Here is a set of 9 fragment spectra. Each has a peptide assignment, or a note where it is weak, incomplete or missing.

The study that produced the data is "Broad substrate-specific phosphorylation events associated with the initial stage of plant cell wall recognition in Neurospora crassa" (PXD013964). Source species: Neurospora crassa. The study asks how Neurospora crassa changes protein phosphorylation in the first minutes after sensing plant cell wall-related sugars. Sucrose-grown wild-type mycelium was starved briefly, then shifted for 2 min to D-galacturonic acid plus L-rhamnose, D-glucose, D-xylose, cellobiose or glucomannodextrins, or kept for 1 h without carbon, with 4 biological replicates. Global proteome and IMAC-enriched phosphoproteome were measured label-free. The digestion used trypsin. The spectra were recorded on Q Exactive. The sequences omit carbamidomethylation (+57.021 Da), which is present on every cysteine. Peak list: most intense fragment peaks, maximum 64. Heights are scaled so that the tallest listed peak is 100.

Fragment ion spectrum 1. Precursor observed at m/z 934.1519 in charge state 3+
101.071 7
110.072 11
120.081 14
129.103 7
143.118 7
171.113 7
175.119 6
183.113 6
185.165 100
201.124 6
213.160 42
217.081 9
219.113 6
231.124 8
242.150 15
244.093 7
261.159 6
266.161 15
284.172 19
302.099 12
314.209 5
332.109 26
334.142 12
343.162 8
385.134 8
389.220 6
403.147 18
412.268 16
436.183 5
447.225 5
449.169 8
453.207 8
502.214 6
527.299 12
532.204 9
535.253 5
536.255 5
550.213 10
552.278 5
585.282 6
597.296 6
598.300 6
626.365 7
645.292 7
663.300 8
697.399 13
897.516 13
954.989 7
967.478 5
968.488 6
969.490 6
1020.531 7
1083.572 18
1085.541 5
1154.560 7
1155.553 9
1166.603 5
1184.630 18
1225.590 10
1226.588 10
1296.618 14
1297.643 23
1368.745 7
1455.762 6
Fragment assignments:
ion	m/z
y(2)	284.172
y(3)	412.268
y(4)	527.299
y(5)	626.365
y(6)	697.399
y(8)	897.516
y(10)	1083.572
y(11)	1184.630
y(13)	1368.745
y(14)	1455.762
b(2)	213.160
b(3)	314.209
y(1)-H2O	129.103
y(2)-H2O	266.161
y(11)-H2O	1166.603
y(18)-NH3 2+	954.989
b(6)-H2O	597.296
b(10)-NH3	1085.541
a(2)	185.165
int(AV-CO)	143.118
int(AV)	171.113
int(VT-H2O)	183.113
int(VT)	201.124
int(TD)	217.081
int(AF)	219.113
int(LQ)	242.150
int(DQ)	244.093
int(FL)	261.159
int(DDA)	302.099
int(TDD)	332.109
int(DAF)	334.142
int(QVD)	343.162
int(FLQ)	389.220
int(TDDA)	403.147
int(DAFL)	447.225
int(DDAF)	449.169
imm(Q)	101.071
imm(H)	110.072
imm(F)	120.081
Candidate peptides:
  IVTDDAFLQVDQSALTGESLAVDKHK 90%
Modified residues: none
Bond coverage: 12 of 25
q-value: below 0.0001
Source protein: Plasma membrane ATPase (pma-1, P07038)
Position in protein: 216-241
Species: Neurospora crassa

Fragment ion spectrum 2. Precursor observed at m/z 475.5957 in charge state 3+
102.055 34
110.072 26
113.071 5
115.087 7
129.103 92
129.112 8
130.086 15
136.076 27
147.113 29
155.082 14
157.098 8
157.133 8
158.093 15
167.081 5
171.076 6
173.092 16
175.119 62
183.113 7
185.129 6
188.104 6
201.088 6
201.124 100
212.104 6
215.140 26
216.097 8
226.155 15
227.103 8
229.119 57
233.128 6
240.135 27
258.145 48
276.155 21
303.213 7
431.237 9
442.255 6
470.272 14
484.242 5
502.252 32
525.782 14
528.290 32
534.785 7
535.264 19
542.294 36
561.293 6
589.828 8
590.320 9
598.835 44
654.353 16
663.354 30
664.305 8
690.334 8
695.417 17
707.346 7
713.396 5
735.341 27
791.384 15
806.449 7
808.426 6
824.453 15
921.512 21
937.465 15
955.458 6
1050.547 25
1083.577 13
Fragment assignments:
ion	m/z
y(1)	147.113
y(2)	276.155
y(4)	502.252
y(7) 2+	442.255
y(9)	1083.577
y(9) 2+	542.294
y(10) 2+	598.835
y(11) 2+	663.354
b(2)	229.119
y(1)-H2O	129.103
y(1)-NH3	130.086
y(2)-H2O	258.145
y(4)-H2O	484.242
y(10)-H2O 2+	589.828
y(10)-NH3 2+	590.320
y(11)-H2O 2+	654.353
a(2)	201.124
int(IAER)	470.272
imm(E)	102.055
imm(R)	129.112
Candidate peptides:
  VEIAERPKPEEK 99%
Modified residues: none
Bond coverage: 7 of 11
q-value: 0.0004
Source protein: H/ACA ribonucleoprotein complex subunit CBF5 (NCU01290, Q1K6T3)
Position in protein: 413-424
Species: Neurospora crassa

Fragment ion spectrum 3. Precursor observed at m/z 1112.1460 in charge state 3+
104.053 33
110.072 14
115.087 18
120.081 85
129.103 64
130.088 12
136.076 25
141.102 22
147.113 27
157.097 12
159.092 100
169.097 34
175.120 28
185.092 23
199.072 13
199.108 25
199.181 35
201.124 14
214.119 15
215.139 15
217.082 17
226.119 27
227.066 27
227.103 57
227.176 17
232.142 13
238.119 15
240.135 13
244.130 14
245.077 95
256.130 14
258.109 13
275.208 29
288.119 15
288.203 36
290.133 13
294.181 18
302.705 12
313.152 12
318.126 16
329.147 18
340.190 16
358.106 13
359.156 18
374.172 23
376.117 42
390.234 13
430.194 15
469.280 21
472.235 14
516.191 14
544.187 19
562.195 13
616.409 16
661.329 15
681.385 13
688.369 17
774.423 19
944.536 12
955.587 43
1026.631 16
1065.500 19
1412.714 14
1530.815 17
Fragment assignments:
ion	m/z
y(1)	147.113
y(2)	275.208
y(3)	390.234
y(5)	616.409
y(8)	955.587
y(9)	1026.631
y(13)	1530.815
b(2)	245.077
b(3)	376.117
b(4)	562.195
y(1)-H2O	129.103
y(1)-NH3	130.088
b(2)-H2O	227.066
b(3)-H2O	358.106
b(4)-H2O	544.187
a(2)	217.082
int(AP-CO)	141.102
int(AP)	169.097
int(PE-CO)	199.108
int(IL-CO)	199.181
int(PE)	227.103
int(IL)	227.176
int(DK)	244.130
int(STT)	290.133
int(MW)	318.126
int(PEI)	340.190
int(PEF)	374.172
int(PEILLD)	681.385
imm(M)	104.053
imm(F)	120.081
imm(Y)	136.076
imm(W)	159.092
Candidate peptides:
  EDMWYGSTTSTFCGT[Phospho]PEFMAPEILLDKK 45%
  EDMWYGS[Phospho]TTSTFCGTPEFMAPEILLDKK 10%
  EDMWYGSTTS[Phospho]TFCGTPEFMAPEILLDKK 5%
  EDMWY[Phospho]GSTTSTFCGTPEFMAPEILLDKK 5%

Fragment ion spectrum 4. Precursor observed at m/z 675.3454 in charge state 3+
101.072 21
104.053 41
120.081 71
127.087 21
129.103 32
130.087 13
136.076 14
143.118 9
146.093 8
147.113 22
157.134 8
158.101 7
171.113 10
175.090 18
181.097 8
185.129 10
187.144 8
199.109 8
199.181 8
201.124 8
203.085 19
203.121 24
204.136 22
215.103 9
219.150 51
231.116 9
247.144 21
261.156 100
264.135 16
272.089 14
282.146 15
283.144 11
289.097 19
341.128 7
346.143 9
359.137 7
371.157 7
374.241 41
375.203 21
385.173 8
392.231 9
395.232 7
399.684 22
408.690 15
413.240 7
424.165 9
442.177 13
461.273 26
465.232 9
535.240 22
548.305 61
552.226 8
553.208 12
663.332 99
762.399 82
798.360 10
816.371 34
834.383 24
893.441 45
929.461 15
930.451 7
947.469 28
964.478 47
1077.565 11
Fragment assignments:
ion	m/z
y(1)	147.113
y(2)	204.136
y(3)	261.156
y(4)	374.241
y(5)	461.273
y(6)	548.305
y(7)	663.332
y(8)	762.399
y(9)	893.441
y(10)	964.478
y(11)	1077.565
b(2)	247.144
b(3)	375.203
b(4)	535.240
b(7)	834.383
b(8)	947.469
y(1)-H2O	129.103
y(1)-NH3	130.087
b(7)-H2O	816.371
b(8)-H2O	929.461
a(2)	219.150
int(IG-CO)	143.118
int(LA-CO)	157.134
int(IG)	171.113
int(AM-CO)	175.090
int(PT-H2O)	181.097
int(LA)	185.129
int(PT)	199.109
int(SI)	201.124
int(AM)	203.085
int(MV-CO)	203.121
int(VD)	215.103
int(MV)	231.116
int(QC)	289.097
int(CPT-H2O)	341.128
int(MVD)	346.143
int(CPT)	359.137
int(PTTL)	413.240
imm(Q)	101.072
imm(M)	104.053
imm(F)	120.081
Candidate peptides:
  FVQCPTTLLAMVDSSIGGK 99%
Modified residues: only the fixed ones
Bond coverage: 15 of 18
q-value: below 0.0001
Source protein: Pentafunctional AROM polypeptide (aro-1, Q8X071)
Position in protein: 133-151
Species: Neurospora crassa

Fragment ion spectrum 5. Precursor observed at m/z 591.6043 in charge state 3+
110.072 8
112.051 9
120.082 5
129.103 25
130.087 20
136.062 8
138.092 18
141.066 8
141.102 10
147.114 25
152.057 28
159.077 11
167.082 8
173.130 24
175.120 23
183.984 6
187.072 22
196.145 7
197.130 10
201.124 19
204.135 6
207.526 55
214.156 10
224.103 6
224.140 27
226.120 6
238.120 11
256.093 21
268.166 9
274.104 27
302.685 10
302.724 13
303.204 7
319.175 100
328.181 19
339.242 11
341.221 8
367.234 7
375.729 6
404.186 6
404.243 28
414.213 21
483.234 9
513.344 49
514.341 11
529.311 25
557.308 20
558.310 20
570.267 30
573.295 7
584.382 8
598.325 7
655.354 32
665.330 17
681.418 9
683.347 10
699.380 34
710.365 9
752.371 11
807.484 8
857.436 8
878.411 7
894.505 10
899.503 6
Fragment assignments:
ion	m/z
y(1)	147.114
y(3)	303.204
y(5)	513.344
y(6)	584.382
y(7) 2+	341.221
b(4)	414.213
y(1)-H2O	129.103
y(1)-NH3	130.087
y(8)-H3PO4 2+	375.729
y(9)-H3PO4	807.484
y(9)-H3PO4 2+	404.243
y(10)-H3PO4	894.505
b(5)-H3PO4	483.234
b(6)-H3PO4	570.267
b(7)-H3PO4	683.347
int(PLG)	268.166
int(PLGV)	367.234
Candidate peptides:
  RGEAS[Phospho]SISGS[Phospho]PAPLGVK 55%
  RGEASS[Phospho]ISGS[Phospho]PAPLGVK 35%
Source protein: Chromodomain helicase (crf6-1, V5IRK0)
Position in protein: 1357-1373
Species: Neurospora crassa

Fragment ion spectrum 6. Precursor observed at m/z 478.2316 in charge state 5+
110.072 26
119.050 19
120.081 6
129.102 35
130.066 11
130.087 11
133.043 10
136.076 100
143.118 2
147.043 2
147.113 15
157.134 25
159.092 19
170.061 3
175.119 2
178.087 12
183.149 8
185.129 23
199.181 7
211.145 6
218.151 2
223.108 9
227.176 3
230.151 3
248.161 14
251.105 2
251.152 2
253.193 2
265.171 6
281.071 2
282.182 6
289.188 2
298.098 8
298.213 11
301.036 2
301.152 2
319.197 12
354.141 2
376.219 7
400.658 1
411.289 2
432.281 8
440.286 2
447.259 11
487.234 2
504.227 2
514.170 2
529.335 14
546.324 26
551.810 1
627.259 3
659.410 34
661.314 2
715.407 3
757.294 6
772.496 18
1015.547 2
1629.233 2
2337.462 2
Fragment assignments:
ion	m/z
y(1)	147.113
y(2)	248.161
y(3)	319.197
y(4)	432.281
y(5)	529.335
y(5) 2+	265.171
y(6)	715.407
y(9)	1015.547
b(2)	251.105
y(1)-H2O	129.102
y(1)-NH3	130.087
y(2)-H2O	230.151
a(2)	223.108
int(LA-CO)	157.134
int(PL-CO)	183.149
int(LA)	185.129
int(PL)	211.145
int(LH)	251.152
int(PLA)	282.182
int(CH)	298.098
int(KGD)	301.152
int(HTD)	354.141
int(KGDW)	487.234
int(CHTD)	514.170
imm(H)	110.072
imm(C(cam))	133.043
imm(Y)	136.076
imm(W)	159.092
Candidate peptides:
  YSGVCHTDLHAMKGDWPLATK 90%
Modified residues: only the fixed ones
Bond coverage: 8 of 20
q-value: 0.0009
Source protein: Alcohol dehydrogenase 1 (adh-1, Q9P6C8)
Position in protein: 43-63
Species: Neurospora crassa

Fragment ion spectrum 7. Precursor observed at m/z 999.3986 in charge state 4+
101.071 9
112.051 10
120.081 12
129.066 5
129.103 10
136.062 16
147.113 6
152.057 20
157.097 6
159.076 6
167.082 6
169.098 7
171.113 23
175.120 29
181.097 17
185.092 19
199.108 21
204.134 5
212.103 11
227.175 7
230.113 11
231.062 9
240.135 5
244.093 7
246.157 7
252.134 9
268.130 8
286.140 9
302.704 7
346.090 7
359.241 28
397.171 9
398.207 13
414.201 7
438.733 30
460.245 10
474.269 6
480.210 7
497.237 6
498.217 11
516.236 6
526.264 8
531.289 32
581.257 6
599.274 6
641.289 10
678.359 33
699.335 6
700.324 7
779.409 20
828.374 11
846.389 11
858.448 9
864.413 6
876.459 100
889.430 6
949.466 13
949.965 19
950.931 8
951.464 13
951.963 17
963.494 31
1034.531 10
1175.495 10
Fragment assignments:
ion	m/z
y(1)	175.120
y(2)	246.157
y(3)	359.241
y(4)	474.269
y(5)	531.289
y(6)	678.359
y(7)	779.409
y(8)	876.459
y(8) 2+	438.733
y(9)	963.494
y(10)	1034.531
b(2)	230.113
y(8)-H2O	858.448
b(2)-H2O	212.103
b(4)-H2O	414.201
b(5)-NH3	516.236
b(8)-H2O	846.389
a(1)	101.071
int(SP-CO)	157.097
int(AS)	159.076
int(SP-H2O)	167.082
int(PT-CO)	171.113
int(PT-H2O)	181.097
int(SP)	185.092
int(PT)	199.108
int(DD)	231.062
int(QD)	244.093
int(SPT-H2O)	268.130
int(SPT)	286.140
int(DDD)	346.090
int(PTAQ)	398.207
int(PTAQQ)	526.264
int(PTAQQD)	641.289
imm(F)	120.081
Candidate peptides:
  QTTTTTTEPTAQQDQES[Phospho]NDNNDDDDDASPTFGDLAR 20%
  QTTTTTT[Phospho]EPTAQQDQESNDNNDDDDDASPTFGDLAR 20%
  QTTTTT[Phospho]TEPTAQQDQESNDNNDDDDDASPTFGDLAR 15%
  QTTTTTTEPT[Phospho]AQQDQESNDNNDDDDDASPTFGDLAR 10%

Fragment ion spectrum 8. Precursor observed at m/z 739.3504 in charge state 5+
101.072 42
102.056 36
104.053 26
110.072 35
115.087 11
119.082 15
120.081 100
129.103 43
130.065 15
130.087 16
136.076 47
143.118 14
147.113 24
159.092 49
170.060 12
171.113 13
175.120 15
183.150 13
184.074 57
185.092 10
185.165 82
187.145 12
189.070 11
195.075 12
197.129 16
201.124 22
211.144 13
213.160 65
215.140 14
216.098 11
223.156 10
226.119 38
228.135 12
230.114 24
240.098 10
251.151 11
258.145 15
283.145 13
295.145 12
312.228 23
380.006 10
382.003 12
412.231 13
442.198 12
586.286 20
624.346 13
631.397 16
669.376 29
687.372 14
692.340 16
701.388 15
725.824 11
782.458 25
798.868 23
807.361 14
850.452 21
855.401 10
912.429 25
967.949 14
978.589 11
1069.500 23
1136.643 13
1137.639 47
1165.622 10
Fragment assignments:
ion	m/z
y(1)	147.113
y(3)	412.231
y(9) 2+	586.286
y(12) 2+	798.868
y(13) 2+	855.401
y(14) 2+	912.429
y(16) 2+	1069.500
b(2)	213.160
b(3)	312.228
y(1)-H2O	129.103
y(1)-NH3	130.087
y(2)-NH3	258.145
y(15)-NH3 2+	967.949
a(2)	185.165
int(GM)	189.070
int(VT)	201.124
int(LN)	228.135
int(TQ)	230.114
imm(Q)	101.072
imm(E)	102.056
imm(M)	104.053
imm(H)	110.072
imm(F)	120.081
imm(Y)	136.076
imm(W)	159.092
Candidate peptides:
  VIVLNNEEQGMVTQWQNLFYDDRYSHTHQK 90%
Modified residues: none
Bond coverage: 9 of 29
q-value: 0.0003
Source protein: Acetolactate synthase (NCU07982, V5INN6)
Position in protein: 572-601
Species: Neurospora crassa

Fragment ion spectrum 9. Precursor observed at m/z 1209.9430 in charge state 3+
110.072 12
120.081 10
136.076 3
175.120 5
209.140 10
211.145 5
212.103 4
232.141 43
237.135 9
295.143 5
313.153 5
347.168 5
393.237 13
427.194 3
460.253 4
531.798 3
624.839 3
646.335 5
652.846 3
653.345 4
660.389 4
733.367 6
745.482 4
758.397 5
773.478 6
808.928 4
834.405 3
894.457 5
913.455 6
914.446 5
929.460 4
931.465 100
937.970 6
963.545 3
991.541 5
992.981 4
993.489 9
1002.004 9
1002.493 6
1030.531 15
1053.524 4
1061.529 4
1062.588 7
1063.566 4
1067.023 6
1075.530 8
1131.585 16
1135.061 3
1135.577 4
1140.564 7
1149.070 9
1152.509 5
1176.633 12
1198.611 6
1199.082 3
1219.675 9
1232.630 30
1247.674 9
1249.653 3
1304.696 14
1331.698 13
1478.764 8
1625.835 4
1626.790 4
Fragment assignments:
ion	m/z
y(1)	175.120
y(2)	232.141
y(3)	347.168
y(4)	460.253
y(5)	646.335
y(6)	733.367
y(7)	834.405
y(8)	931.465
y(9)	1030.531
y(10)	1131.585
y(11)	1232.630
y(12)	1331.698
y(13)	1478.764
y(14)	1625.835
b(2)	237.135
b(3)	393.237
b(6)	660.389
b(7)	773.478
b(9)	991.541
b(10)	1062.588
b(10) 2+	531.798
b(11)	1176.633
b(12)	1247.674
b(13)	1304.696
b(13) 2+	652.846
b(15) 2+	758.397
b(16) 2+	808.928
b(18) 2+	894.457
b(19) 2+	937.970
b(20) 2+	1002.004
b(21) 2+	1075.530
b(22) 2+	1149.070
b(23) 2+	1198.611
y(8)-H2O	913.455
y(8)-NH3	914.446
b(19)-NH3 2+	929.460
b(20)-H2O 2+	992.981
b(20)-NH3 2+	993.489
b(21)-NH3 2+	1067.023
b(22)-NH3 2+	1140.564
a(2)	209.140
a(7)	745.482
a(12)	1219.675
int(PN)	212.103
int(FF)	295.143
int(PNT)	313.153
int(PNTN)	427.194
imm(H)	110.072
imm(F)	120.081
b(13) 2+ iso1	653.345
Candidate peptides:
  HVRPGLLSMANAGPNTNGSQFFVTTVPTSWLDGR 99%
Modified residues: none
Bond coverage: 27 of 33
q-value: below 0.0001
Source protein: Peptidyl-prolyl cis-trans isomerase, mitochondrial (csr-1, P10255)
Position in protein: 147-180
Species: Neurospora crassa